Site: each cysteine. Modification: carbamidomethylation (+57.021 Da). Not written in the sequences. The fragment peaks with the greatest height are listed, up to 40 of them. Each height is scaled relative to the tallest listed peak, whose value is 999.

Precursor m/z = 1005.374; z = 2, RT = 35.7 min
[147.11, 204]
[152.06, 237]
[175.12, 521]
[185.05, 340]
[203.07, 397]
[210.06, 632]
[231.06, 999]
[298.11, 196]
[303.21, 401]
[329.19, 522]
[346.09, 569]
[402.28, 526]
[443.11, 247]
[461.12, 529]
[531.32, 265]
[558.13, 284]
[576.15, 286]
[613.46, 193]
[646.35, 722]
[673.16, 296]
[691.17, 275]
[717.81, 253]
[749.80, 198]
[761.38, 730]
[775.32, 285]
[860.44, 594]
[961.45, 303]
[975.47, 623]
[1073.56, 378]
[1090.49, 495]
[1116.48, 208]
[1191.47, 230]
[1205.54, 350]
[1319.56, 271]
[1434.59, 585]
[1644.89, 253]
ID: DDDDDDNDDDVDDEVRK (very high, 99%)
Elemental formula: C75H112N22O43 | Cleavages seen: 15 of 16 | Protein match: Protein PFC0760c-like (CELE_T12D8.9, G5EFT0) | Protein positions: 939-955 | Species: Caenorhabditis elegans
Assignments:
y1: 147.11
a2: 203.07
b2: 231.06
y2: 303.21
b3: 346.09
y3: 402.28
b4-H2O: 443.11
b4: 461.12
y4: 531.32
b5-H2O: 558.13
b5: 576.15
y5: 646.35
b6-H2O: 673.16
b6: 691.17
y12 2+: 717.81
y6: 761.38
y13 2+: 775.32
y7: 860.44
y8: 975.47
y9: 1090.49
y10: 1205.54
y11: 1319.56
y12: 1434.59

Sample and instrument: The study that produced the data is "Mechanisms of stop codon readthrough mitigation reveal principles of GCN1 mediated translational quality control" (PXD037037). Organisms in this study: Caenorhabditis elegans and Homo sapiens. Protease for the digest: trypsin. MS/MS on Q Exactive HF, fragmentation by HCD.